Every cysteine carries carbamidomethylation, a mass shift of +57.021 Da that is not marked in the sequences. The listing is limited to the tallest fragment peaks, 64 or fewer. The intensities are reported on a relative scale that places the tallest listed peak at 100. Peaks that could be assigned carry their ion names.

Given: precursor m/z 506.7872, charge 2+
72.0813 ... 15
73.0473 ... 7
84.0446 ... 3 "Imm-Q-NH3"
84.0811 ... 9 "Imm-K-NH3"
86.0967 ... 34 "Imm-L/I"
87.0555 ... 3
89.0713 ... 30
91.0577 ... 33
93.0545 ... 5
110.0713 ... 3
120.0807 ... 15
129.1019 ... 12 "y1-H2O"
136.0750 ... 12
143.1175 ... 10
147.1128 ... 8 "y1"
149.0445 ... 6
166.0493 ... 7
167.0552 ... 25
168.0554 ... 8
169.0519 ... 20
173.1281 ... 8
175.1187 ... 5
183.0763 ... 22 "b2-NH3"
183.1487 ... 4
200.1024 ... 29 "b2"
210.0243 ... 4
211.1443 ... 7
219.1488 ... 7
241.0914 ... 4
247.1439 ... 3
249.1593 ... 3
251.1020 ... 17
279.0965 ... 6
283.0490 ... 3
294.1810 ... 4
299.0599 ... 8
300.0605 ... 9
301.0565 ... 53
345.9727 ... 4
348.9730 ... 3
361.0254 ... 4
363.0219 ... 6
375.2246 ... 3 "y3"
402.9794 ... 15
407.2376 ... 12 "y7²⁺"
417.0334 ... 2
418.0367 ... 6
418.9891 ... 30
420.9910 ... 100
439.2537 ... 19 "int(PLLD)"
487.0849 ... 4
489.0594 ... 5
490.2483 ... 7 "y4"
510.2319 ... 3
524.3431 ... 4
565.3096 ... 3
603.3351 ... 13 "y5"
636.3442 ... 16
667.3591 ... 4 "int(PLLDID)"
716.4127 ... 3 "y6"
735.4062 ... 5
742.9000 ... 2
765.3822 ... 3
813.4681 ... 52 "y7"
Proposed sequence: AQPLLDIDK (secure)
Mods: none
Molecular formula: C45H77N11O15
Monoisotopic mass: 1011.5601 Da
Matched intensity: 29%
Cleavages seen: 6 of 8
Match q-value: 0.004
Measured neutral mass: 1011.560 Da

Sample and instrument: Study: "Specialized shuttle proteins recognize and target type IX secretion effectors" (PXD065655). Sample species: Flavobacterium johnsoniae. enzyme=trypsin. Acquired on Q Exactive Plus. The software merged each recognised isotope cluster into one peak at charge 1.